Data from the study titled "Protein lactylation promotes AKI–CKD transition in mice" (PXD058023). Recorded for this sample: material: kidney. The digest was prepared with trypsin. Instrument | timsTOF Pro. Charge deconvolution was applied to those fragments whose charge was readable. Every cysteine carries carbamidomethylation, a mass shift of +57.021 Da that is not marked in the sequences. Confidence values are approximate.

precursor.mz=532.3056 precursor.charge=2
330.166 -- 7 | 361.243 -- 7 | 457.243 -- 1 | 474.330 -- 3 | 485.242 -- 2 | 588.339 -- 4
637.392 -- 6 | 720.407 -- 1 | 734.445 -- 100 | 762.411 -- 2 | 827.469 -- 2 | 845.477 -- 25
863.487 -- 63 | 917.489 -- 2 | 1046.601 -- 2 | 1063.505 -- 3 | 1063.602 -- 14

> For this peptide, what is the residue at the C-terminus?
Lysine, K.

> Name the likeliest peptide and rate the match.
SIEPYLK(hib)K
Reliability: high

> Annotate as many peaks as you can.
361.243 (y2 +K(hib)K), 474.330 (y3 +L), 637.392 (y4 +Y), 734.445 (y5 +P), 863.487 (y6 +E), 330.166 (b3 +SIE), 917.489 (b7), 845.477 (y6-H2O), 1063.602 (p), 588.339 (int. PYLK(hib))